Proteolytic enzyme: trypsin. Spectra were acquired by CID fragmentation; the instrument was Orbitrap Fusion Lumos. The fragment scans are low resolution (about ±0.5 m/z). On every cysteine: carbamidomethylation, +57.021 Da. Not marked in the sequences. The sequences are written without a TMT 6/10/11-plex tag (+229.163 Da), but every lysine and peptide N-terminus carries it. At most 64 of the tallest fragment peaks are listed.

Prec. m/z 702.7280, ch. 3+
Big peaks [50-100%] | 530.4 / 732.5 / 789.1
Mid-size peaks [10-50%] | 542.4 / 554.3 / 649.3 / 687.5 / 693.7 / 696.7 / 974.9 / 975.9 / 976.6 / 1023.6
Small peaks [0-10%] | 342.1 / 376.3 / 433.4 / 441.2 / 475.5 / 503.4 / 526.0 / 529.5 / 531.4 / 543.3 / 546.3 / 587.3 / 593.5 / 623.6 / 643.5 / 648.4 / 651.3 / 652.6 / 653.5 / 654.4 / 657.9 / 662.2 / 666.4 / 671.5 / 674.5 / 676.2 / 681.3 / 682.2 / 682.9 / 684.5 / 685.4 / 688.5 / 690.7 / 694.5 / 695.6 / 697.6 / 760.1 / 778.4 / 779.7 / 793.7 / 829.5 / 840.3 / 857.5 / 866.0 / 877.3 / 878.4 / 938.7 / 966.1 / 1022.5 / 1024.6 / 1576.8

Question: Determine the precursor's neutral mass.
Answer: It is 2105.162 Da, since (m/z − 1.00728) × 3 gives that value.

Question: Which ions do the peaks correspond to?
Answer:
* 789.1 = b12++
* 530.4 = y3
* 732.5 = b11++
* 1023.6 = b7
* 649.3 = y10++
* 542.4 = y8++
* 531.4 = y3 isotope
* 643.5 = y4
* 694.5 = b4
* 682.9 = b10++
* 1024.6 = b7 isotope
* 376.3 = y1
* 1576.8 = b12
* 433.4 = y2
* 866.0 = b14++
* 857.5 = y6
* 503.4 = b7-H2O++

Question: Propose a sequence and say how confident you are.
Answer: TLYSDTIPEDVLPGK [0.99]

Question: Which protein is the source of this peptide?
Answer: Protocadherin Fat 1 (FAT1, Q14517), residues 3026 to 3040.

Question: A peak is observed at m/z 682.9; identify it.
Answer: Ion b10++ is the peak at m/z 682.9: the first 10 residues (TLYSDTIPED), charge 2+.

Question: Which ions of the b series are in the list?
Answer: b4, b7, b10, b11, b12 and b14.

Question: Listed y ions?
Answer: y1, y2, y3, y4, y6, y8 and y10.